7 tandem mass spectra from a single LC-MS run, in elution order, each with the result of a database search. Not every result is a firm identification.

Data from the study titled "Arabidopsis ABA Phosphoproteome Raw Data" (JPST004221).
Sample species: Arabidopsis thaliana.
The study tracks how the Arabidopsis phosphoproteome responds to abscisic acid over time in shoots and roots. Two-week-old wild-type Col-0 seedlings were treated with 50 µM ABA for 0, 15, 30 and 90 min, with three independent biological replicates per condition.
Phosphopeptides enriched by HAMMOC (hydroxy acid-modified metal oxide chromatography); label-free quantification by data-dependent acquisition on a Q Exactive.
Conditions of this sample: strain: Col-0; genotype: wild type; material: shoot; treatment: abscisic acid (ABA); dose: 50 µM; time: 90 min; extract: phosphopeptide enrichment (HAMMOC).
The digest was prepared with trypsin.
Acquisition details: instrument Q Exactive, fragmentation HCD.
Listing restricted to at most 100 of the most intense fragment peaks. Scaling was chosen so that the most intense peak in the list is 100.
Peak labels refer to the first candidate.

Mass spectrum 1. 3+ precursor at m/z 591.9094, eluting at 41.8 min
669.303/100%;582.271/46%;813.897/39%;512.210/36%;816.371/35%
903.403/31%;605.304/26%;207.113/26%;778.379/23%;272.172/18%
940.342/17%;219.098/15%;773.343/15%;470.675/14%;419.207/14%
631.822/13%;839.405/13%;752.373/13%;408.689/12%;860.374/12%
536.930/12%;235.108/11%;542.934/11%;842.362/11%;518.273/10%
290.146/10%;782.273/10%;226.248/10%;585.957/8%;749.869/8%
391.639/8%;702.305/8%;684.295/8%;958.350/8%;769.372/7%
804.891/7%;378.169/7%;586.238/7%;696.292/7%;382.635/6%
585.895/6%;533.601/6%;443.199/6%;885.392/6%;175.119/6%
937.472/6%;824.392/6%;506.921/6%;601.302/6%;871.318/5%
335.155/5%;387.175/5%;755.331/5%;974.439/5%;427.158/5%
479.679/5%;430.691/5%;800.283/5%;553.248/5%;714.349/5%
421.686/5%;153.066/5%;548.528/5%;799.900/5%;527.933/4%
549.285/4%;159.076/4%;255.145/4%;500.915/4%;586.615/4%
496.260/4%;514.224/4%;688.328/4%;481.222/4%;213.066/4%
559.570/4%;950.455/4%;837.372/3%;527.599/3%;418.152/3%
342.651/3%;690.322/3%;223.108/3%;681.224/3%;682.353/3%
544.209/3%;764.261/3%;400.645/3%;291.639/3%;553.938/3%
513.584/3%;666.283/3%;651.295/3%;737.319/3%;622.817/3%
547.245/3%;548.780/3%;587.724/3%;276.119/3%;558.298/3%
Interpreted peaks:
175.12 → y1
272.17 → y2
419.21 → y3
582.27 → y4
291.64 → y4^2
669.30 → y5
335.16 → y5^2
816.37 → y6
408.69 → y6^2
903.40 → y7
974.44 → y8
223.11 → b5^2
800.28 → b8
400.65 → b8^2
871.32 → b9
958.35 → b10
479.68 → b10^2
255.15 → y2-NH3
518.27 → y4-CH4SO
605.30 → y5-CH4SO
651.30 → y5-H2O
752.37 → y6-CH4SO
839.41 → y7-CH4SO
885.39 → y7-H2O
443.20 → y7-H2O^2
514.22 → b6-H3PO4
681.22 → b7-H2O
702.31 → b8-H3PO4
782.27 → b8-H2O
391.64 → b8-H2O^2
773.34 → b9-H3PO4
387.18 → b9-H3PO4^2
427.16 → b9-H2O^2
860.37 → b10-H3PO4
940.34 → b10-H2O
430.69 → b10-H3PO4^2
470.68 → b10-H2O^2
544.21 → b11-H2O^2
587.72 → b12-H2O^2
586.24 → prec-NH3^3
159.08 → int(AS)
207.11 → int(SF-CO)
235.11 → int(SF)
Likeliest peptide: DGSKGS[Phospho]STASFSYM[Oxidation]PR [50%]; DGS[Phospho]KGSSTASFSYM[Oxidation]PR [40%]; DGSKGSS[Phospho]TASFSYM[Oxidation]PR [10%]
Positional isomers that this scan does not fully resolve.

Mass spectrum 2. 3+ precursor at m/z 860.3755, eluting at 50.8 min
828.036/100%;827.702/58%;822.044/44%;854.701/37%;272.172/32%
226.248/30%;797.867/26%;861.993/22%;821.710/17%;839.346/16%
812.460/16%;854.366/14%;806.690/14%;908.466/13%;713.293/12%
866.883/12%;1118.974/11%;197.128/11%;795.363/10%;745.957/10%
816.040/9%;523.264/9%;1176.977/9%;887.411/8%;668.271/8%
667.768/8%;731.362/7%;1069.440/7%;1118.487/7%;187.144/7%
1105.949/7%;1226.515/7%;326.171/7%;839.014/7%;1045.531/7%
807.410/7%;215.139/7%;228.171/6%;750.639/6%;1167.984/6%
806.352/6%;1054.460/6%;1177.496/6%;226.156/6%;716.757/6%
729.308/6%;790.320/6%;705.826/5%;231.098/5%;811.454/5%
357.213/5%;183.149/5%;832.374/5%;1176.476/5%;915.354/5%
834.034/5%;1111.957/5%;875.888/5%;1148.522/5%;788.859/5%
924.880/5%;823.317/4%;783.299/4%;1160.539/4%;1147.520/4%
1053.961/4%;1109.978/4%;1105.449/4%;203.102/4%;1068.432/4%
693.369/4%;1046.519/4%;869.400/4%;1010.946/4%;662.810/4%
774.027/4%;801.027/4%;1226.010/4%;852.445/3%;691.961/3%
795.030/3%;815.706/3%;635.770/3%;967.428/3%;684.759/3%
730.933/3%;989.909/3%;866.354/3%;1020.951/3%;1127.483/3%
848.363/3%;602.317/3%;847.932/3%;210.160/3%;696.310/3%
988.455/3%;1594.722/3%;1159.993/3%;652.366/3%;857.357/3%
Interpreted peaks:
693.37 → y6
807.41 → y7
908.47 → y8
1045.53 → y9
523.26 → y9^2
1160.54 → y10
705.83 → y12^2
1594.72 → y14
797.87 → y14^2
924.88 → y16^2
1068.43 → y19^2
1111.96 → y20^2
1176.48 → y21^2
1226.01 → y22^2
228.17 → b2
357.21 → b3
602.32 → b6
731.36 → b7
788.86 → y14-H2O^2
832.37 → y15-H3PO4^2
875.89 → y16-H3PO4^2
1127.48 → y21-H3PO4^2
210.16 → b2-H2O
887.41 → b9-H3PO4
1053.96 → b20-H3PO4^2
827.70 → prec-H3PO4^3
854.37 → prec-H2O^3
854.70 → prec-NH3^3
828.04 → prec-H3PO4^3 isotope
1054.46 → b20-H3PO4^2 isotope
1176.98 → y21^2 isotope
1226.52 → y22^2 isotope
Likeliest peptide: KVESSAESS[Phospho]PSSYDHTNGNFLSR [95%]
Mods: phosphorylation on S9
Theoretical neutral mass: 2578.0973 Da
Explained intensity: 43%
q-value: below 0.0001
Order not shown by the fragments: S5-A6, S8-S9, P10-S11, S12-Y13, G18-R23

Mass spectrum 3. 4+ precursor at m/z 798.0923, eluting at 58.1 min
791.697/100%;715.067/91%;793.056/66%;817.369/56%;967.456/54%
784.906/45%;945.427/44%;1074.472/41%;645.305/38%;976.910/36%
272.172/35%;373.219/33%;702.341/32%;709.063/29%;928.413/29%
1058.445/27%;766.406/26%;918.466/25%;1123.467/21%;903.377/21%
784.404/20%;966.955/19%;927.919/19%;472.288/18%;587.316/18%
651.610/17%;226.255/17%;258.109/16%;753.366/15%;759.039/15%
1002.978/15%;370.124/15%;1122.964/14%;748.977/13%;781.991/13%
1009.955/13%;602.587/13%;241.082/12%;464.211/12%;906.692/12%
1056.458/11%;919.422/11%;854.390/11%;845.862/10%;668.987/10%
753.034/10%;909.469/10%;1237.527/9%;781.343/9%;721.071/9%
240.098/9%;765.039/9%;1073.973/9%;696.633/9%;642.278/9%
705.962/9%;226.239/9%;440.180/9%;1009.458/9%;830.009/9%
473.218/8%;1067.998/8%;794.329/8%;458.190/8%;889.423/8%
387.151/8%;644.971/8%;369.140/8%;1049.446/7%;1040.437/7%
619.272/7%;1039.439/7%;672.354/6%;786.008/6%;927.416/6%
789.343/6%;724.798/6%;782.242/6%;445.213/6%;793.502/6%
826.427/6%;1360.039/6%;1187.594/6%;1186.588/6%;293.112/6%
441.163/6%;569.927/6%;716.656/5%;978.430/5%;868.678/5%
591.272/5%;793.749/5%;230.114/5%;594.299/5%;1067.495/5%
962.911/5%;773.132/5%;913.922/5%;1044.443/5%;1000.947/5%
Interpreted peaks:
272.17 → y2
373.22 → y3
472.29 → y4
587.32 → y5
702.34 → y6
817.37 → y7
945.43 → y8
473.22 → y8^2
1074.47 → y9
1237.53 → y10
619.27 → y10^2
724.80 → b12^2
781.34 → b13^2
845.86 → b14^2
903.38 → b15^2
602.59 → b15^3
976.91 → b16^2
651.61 → b16^3
1058.45 → b17^2
705.96 → b17^3
1122.96 → b18^2
748.98 → b18^3
830.01 → b20^3
906.69 → b22^3
927.42 → y8-H2O
464.21 → y8-H2O^2
1056.46 → y9-H2O
854.39 → b15-H3PO4^2
927.92 → b16-H3PO4^2
1009.46 → b17-H3PO4^2
1049.45 → b17-H2O^2
1073.97 → b18-H3PO4^2
440.18 → int(FYE)
928.41 → b16-H3PO4^2 isotope
1009.96 → b17-H3PO4^2 isotope
1123.47 → b18^2 isotope
Likeliest peptide: TS[Phospho]DQRSNHGKEQIEDFYEQDDDVTPR [65%]; TSDQRS[Phospho]NHGKEQIEDFYEQDDDVTPR [30%]
Positional isomers that this scan does not fully resolve.

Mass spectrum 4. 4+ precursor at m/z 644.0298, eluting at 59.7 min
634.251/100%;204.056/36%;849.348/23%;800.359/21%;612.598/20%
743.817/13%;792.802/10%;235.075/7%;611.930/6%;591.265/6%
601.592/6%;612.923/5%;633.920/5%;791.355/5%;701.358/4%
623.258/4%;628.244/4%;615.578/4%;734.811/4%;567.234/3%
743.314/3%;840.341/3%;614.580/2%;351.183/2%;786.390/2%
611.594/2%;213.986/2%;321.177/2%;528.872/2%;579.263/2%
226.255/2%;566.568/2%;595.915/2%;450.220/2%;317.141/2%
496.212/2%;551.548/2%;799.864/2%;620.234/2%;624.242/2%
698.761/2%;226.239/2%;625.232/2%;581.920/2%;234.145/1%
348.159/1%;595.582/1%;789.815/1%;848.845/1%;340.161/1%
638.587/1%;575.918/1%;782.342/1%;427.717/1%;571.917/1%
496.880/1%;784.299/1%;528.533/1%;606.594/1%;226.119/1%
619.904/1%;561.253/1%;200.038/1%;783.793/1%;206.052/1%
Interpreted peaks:
701.36 → y6
351.18 → y6^2
625.23 → b5
698.76 → b11^2
789.82 → b13-H2O^2
Likeliest peptide: T[Phospho]KNSNHDENEFISFEPNQNTK [25%]; TKNS[Phospho]NHDENEFISFEPNQNTK [20%]; TKNSNHDENEFIS[Phospho]FEPNQNTK [15%]; something else [40%]
Positional isomers that this scan does not fully resolve.

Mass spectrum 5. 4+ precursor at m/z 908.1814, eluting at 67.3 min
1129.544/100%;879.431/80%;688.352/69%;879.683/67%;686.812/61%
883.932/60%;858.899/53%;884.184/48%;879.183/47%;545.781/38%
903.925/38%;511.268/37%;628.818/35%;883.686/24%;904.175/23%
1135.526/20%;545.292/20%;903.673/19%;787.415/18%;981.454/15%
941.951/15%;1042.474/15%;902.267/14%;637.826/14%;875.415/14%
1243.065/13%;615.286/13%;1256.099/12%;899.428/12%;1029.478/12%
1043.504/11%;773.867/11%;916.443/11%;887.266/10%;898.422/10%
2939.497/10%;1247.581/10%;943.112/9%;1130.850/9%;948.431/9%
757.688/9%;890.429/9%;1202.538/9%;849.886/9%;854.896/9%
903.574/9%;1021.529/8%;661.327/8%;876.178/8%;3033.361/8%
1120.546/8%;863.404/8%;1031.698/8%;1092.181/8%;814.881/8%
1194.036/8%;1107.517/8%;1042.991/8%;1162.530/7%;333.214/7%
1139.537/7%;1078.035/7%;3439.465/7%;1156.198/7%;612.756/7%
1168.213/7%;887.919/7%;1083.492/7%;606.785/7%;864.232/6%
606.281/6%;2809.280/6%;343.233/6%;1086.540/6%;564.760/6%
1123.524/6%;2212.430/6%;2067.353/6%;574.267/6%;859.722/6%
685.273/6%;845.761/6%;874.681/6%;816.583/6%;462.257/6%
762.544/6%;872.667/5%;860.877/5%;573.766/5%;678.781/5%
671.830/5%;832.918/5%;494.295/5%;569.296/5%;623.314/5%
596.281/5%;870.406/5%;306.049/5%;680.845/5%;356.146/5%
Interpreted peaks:
333.21 → y3
462.26 → y4
688.35 → y6
787.42 → y7
1021.53 → y9
511.27 → y9^2
686.81 → y12^2
941.95 → y17^2
1042.47 → y19^2
1135.53 → y21^2
343.23 → b3
545.29 → b5
916.44 → b9
573.77 → b11^2
1247.58 → b12
680.85 → b13^2
773.87 → b15^2
1043.50 → b20^2
1129.54 → b22^2
870.41 → b25^3
948.43 → b27^3
981.45 → b28^3
574.27 → y5-NH3
545.78 → y10-H3PO4^2
637.83 → y12-H3PO4^2
1086.54 → y21-H3PO4^2
898.42 → b9-H2O
899.43 → b9-NH3
564.76 → b11-H2O^2
615.29 → b12-H2O^2
671.83 → b13-H2O^2
1120.55 → b22-H2O^2
1256.10 → b25-H3PO4^2
883.69 → prec-H3PO4^4
903.67 → prec-H2O^4
903.93 → prec-NH3^4
356.15 → int(PEE)
685.27 → int(PSS[Phospho]PHV)
883.93 → prec-H3PO4^4 isotope
884.18 → prec-H3PO4^4 2nd isotope
904.18 → prec-NH3^4 isotope
Likeliest peptide: KITSDGGQEETTLGESNPLKGDPSS[Phospho]PHVPEESVK [90%]
Mods: phosphorylation on S25
Theoretical neutral mass: 3628.6782 Da
Explained intensity: 54%
Order not shown by the fragments: K1-T3, S4-D5, G6-E9, E10-T11, G14-E15, S16-N17, P18-K20, G21-D22, P23-S25, P26-H27, P29-E30, S32-K34

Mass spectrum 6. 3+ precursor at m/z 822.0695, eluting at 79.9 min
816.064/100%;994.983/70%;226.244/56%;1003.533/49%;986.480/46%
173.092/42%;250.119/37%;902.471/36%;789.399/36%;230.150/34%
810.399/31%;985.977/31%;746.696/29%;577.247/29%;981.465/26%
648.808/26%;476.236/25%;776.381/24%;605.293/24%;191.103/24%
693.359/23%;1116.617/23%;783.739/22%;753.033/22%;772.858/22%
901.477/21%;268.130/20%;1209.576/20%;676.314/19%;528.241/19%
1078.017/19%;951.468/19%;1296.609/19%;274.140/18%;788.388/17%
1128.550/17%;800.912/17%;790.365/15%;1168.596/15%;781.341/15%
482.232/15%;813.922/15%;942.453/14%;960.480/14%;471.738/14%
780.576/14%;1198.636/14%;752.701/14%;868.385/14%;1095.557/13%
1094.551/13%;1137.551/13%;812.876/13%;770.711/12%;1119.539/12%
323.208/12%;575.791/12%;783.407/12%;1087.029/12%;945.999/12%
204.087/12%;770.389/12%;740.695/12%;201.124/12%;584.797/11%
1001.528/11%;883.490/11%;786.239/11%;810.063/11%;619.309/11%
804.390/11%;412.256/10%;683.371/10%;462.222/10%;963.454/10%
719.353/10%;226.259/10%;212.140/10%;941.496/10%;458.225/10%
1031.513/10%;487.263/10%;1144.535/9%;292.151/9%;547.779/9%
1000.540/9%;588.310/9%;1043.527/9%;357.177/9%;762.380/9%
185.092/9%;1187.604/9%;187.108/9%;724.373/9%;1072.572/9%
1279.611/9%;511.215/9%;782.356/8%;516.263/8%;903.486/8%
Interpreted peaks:
191.10 → y2
292.15 → y3
476.24 → y5
1168.60 → y12
584.80 → y12^2
788.39 → y23^3
230.15 → b2
868.39 → b8
981.47 → b9
1094.55 → b10
547.78 → b10^2
1209.58 → b11
605.29 → b11^2
1296.61 → b12
648.81 → b12^2
951.47 → b18^2
994.98 → b19^2
1087.03 → b21^2
1137.55 → b22^2
173.09 → y2-H2O
274.14 → y3-H2O
458.23 → y5-H2O
575.79 → y12-H2O^2
619.31 → y13-H2O^2
212.14 → b2-H2O
412.26 → b4-H3PO4
683.37 → b7-H3PO4
883.49 → b9-H3PO4
963.45 → b9-H2O
482.23 → b9-H2O^2
1198.64 → b12-H3PO4
902.47 → b18-H3PO4^2
942.45 → b18-H2O^2
946.00 → b19-H3PO4^2
985.98 → b19-H2O^2
1078.02 → b21-H2O^2
1128.55 → b22-H2O^2
816.06 → prec-H2O^3
185.09 → int(SP)
201.12 → int(SL)
323.21 → int(PPK)
357.18 → int(PSTA)
986.48 → b19-H2O^2 isotope
1095.56 → b10 isotope
Likeliest peptide: TKS[Phospho]IEAASLLDSPPKPADSPSTAT [95%]
Mods: phosphorylation on S3
Theoretical neutral mass: 2463.1782 Da
Explained intensity: 50%
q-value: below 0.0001
Order not shown by the fragments: S3-S8, P13-D18, P20-S21, A23-T24

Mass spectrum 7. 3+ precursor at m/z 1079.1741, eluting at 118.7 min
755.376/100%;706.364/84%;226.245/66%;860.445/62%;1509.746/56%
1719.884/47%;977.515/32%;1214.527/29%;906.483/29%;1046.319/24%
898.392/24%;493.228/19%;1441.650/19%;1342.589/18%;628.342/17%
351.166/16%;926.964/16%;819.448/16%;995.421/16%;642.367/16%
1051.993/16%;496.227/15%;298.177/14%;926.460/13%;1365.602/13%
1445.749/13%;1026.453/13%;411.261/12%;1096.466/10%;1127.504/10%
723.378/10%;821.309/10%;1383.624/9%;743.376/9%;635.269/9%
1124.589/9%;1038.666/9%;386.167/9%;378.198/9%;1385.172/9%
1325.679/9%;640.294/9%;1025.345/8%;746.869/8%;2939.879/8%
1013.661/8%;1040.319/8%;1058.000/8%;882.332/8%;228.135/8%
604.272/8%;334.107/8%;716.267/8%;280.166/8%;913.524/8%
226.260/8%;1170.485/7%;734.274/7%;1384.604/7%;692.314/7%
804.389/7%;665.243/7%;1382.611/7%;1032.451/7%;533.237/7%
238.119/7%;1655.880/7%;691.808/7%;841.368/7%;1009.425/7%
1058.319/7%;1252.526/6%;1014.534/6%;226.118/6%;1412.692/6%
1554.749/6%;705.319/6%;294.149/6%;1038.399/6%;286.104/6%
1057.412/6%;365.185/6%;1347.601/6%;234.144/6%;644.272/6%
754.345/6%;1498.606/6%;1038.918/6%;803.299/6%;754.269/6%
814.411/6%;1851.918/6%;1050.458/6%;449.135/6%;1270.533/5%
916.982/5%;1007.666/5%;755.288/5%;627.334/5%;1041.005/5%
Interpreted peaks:
294.15 → y2
365.19 → y3
496.23 → y4
706.36 → y6
819.45 → y7
906.48 → y8
977.52 → y9
1124.59 → y10
1412.69 → y13
1509.75 → y14
755.38 → y14^2
1719.88 → y16
860.45 → y16^2
916.98 → y17^2
1385.17 → y27^2
642.37 → y6-CH4SO
913.52 → y9-CH4SO
1445.75 → y14-CH4SO
723.38 → y14-CH4SO^2
746.87 → y14-NH3^2
1655.88 → y16-CH4SO
734.27 → b7-H2O
821.31 → b8-H2O
1498.61 → b15-H2O
280.17 → int(SLP-H2O)
298.18 → int(SLP)
386.17 → int(PSSN)
411.26 → int(SLPL)
533.24 → int(PSSNF)
604.27 → int(PSSNFA)
Likeliest peptide: [Acetyl]-AVSS[Phospho]PTSSSSSSESLPLPSSNFASLPIMAM[Oxidation]K [80%]; [Acetyl]-AVS[Phospho]SPTSSSSSSESLPLPSSNFASLPIMAM[Oxidation]K [5%]; something else [15%]
Positional isomers that this scan does not fully resolve.